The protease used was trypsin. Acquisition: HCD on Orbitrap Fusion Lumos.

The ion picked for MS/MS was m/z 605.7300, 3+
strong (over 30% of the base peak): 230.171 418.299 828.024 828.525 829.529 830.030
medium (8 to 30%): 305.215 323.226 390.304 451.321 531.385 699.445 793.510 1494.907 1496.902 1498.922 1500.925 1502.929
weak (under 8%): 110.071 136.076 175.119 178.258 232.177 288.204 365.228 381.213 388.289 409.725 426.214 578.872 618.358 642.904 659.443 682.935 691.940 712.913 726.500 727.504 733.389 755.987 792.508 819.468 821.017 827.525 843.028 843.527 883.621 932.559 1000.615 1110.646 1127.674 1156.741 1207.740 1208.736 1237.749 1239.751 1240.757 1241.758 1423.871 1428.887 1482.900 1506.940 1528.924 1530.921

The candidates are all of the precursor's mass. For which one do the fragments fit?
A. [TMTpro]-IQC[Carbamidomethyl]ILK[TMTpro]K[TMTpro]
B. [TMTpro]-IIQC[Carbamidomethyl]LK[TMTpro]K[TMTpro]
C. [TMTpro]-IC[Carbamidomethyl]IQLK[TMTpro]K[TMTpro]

Option B.

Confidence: 99%
Peak identities:
tag ion	305.215
a1	390.304
b1	418.299
y1	451.321
b2	531.385
y4²⁺	578.872
y5²⁺	642.904
b3	659.443
b6²⁺	682.935
y6²⁺	699.445
b4	819.468
y2	883.621
b5	932.559
y4	1156.741